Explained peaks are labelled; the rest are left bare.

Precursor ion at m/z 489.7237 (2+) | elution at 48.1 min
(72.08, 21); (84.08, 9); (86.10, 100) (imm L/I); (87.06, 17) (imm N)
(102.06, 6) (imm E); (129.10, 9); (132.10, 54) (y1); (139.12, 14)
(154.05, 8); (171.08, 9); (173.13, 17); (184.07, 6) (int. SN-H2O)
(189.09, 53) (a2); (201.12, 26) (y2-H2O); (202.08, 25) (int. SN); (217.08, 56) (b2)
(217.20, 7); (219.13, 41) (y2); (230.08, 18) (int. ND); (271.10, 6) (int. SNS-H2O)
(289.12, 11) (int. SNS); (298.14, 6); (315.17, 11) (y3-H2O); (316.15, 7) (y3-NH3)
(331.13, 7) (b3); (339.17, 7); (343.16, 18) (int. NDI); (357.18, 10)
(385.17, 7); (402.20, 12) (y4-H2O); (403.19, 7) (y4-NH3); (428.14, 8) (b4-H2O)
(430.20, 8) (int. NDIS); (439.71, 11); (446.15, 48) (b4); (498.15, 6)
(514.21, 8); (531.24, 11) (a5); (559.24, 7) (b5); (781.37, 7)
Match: SENDISNSI (99%)
Modifications: none
Calculated monoisotopic mass: 977.4302 Da
Error: +2.7 ppm
Explained intensity: 78%
Bonds covered: 6 of 8
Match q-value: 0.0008
Organism: Homo sapiens
Neutral mass: 977.433 Da
Residues whose order the peaks leave open: S1-E2, S6-N7

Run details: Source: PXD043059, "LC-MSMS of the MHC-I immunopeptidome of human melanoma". The sample comes from Homo sapiens. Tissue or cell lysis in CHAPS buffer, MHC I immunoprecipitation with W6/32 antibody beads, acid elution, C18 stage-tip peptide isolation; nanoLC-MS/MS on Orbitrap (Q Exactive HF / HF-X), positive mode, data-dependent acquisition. Sample details: extract: MHC class I immunoprecipitated peptides. These are peptides measured without any protease digest.